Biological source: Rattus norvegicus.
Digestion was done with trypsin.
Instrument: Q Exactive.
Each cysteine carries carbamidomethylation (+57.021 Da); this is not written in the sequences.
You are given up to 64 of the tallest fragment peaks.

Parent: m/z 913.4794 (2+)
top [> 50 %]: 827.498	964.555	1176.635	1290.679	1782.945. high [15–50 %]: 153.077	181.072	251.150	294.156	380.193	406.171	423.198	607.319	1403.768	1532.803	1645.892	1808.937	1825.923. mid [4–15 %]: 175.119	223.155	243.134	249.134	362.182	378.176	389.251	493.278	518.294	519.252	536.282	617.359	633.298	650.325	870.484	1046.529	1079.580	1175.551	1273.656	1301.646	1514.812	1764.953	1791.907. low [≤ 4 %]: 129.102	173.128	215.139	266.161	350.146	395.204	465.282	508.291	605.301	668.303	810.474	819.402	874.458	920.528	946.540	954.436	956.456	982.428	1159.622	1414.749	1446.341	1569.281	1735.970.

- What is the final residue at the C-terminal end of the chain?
  R, arginine.

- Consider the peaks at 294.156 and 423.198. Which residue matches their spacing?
  Gap: 129.042 | Match: glutamate (E) | Residue mass: 129.043

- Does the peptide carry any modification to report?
  Yes; carbamylation on the N-terminus.

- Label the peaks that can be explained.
  a1 at 153.077, y1 at 175.119, b1 at 181.072, int(TL) at 215.139, int(LE) at 243.134, a2 at 266.161, b2 at 294.156, int(PDH) at 350.146, y3 at 389.251, a3 at 395.204, b3 at 423.198, a4 at 508.291, y4 at 518.294, b4 at 536.282, b10++ at 605.301, y5 at 617.359, b5-NH3 at 633.298, b5 at 650.325, y7-NH3 at 810.474, y7 at 827.498, y8-H2O at 946.540, y8 at 964.555, b8-NH3 at 982.428, y9 at 1079.580, y10 at 1176.635, y11-NH3 at 1273.656, y11 at 1290.679, y12 at 1403.768, y13 at 1532.803, y14 at 1645.892

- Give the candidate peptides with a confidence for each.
  [Carbamyl]-HLEINPDHPIVETLR
Match confidence: good

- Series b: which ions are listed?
  b1, b2, b3, b4, b5 and b10.

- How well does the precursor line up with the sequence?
  The error is -2.2 ppm relative to the theoretical m/z of 913.4814.